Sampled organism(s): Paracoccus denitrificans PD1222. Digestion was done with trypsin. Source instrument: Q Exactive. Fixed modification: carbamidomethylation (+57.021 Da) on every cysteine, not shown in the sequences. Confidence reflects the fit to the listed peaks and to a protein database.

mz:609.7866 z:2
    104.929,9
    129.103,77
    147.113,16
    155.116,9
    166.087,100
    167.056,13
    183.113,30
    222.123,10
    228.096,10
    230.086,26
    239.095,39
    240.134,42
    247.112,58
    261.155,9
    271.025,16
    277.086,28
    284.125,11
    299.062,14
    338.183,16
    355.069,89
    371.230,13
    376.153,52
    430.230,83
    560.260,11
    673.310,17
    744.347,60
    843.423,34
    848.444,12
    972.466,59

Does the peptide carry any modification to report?
Yes. The peptide carries the following: oxidation on M2.

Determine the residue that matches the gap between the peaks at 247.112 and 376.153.
Gap 129.041: glutamate (E), residue mass 129.043.

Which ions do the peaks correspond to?
147.11 y1 +K
430.23 y4 +PGE
673.31 y6 +NE
744.35 y7 +A
843.42 y8 +V
972.47 y9 +E
560.26 y10 2+ +M(+15.99)
247.11 b2 +VM(+15.99)
376.15 b3 +E
129.10 y1-H2O
183.11 b2-CH4SO
277.09 int M(+15.99)E
284.13 int EPG

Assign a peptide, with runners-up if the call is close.
VM(+15.99)EVANEPGEK [confident]

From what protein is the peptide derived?
Amino acid/amide ABC transporter substrate-binding protein, HAAT family (Pden_3932, A1B904), residues 329 to 339.

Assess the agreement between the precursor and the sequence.
The theoretical value, m/z 609.7872, yields a relative error of -0.9 ppm.

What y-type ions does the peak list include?
y1, y4, y6, y7, y8, y9 and y10.